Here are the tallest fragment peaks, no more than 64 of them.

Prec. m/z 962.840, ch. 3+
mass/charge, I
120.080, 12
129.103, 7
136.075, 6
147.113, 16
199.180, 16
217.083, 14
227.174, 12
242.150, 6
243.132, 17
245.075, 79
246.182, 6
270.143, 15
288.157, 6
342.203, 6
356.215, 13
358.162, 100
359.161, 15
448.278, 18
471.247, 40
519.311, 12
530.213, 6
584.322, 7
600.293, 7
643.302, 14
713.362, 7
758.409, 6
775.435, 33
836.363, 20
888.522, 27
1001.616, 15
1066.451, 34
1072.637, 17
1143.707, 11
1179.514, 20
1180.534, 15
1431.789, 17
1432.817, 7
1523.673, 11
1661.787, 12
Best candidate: DELILEGNETELVSNSAALIQQATTVK
Estimated confidence: 0.90
Molecular formula: C123H208N32O47 | Calculated monoisotopic mass: 2885.4870 Da | Intensity explained: 68% | Bonds covered: 14 of 26 | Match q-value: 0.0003 | Precursor neutral mass: 2885.498 Da
Fragment assignments:
358.162 → b(3)
245.075 → b(2)
471.247 → b(4)
775.435 → y(7)
888.522 → y(8)
448.278 → y(4)
1072.637 → y(10)
243.132 → int EL
1431.789 → y(14)
199.180 → int LI-CO
147.113 → y(1)
1001.616 → y(9)
217.083 → a(2)
227.174 → int LI
519.311 → y(5)
129.103 → y(1)-H2O
584.322 → b(5)
713.362 → b(6)
342.203 → int ELV
758.409 → y(7)-NH3
246.182 → y(2)
242.150 → int IQ

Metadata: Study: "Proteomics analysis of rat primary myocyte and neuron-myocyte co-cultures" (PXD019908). This sample is of Rattus norvegicus origin. Proteins were proteolysed with trypsin. Spectrometer: Q Exactive.